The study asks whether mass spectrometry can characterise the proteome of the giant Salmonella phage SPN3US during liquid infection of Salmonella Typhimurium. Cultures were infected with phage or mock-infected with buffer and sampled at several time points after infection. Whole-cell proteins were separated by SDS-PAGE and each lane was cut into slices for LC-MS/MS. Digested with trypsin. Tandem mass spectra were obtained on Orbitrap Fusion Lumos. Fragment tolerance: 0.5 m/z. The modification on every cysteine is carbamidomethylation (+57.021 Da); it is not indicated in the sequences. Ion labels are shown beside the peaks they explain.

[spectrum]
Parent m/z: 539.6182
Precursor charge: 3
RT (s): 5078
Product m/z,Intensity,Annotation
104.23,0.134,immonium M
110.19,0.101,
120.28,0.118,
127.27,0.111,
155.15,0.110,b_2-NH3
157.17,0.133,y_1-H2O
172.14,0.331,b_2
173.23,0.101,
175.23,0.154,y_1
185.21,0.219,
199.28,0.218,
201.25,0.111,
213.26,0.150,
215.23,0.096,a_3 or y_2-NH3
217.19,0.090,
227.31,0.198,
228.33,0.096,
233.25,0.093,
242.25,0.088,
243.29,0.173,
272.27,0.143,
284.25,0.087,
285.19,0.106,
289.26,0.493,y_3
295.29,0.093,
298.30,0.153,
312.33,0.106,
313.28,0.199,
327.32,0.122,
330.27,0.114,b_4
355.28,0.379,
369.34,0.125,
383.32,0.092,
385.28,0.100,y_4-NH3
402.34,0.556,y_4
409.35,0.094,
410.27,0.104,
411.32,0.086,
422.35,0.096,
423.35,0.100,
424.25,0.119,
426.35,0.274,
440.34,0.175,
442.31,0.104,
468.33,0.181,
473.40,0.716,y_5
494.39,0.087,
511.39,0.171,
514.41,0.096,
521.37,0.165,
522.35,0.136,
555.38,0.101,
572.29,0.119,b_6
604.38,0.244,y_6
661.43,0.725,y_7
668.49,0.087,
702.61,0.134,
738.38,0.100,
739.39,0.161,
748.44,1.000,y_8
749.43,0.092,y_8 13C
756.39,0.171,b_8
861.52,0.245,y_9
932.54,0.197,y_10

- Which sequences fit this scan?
  GNASEILALSGMALGGR 99%

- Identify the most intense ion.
  m/z 748.44 corresponds to y_8, i.e. the last 8 residues (SGMALGGR), charge 1+.

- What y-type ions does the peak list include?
  y1, y3, y4, y5, y6, y7, y8, y9 and y10.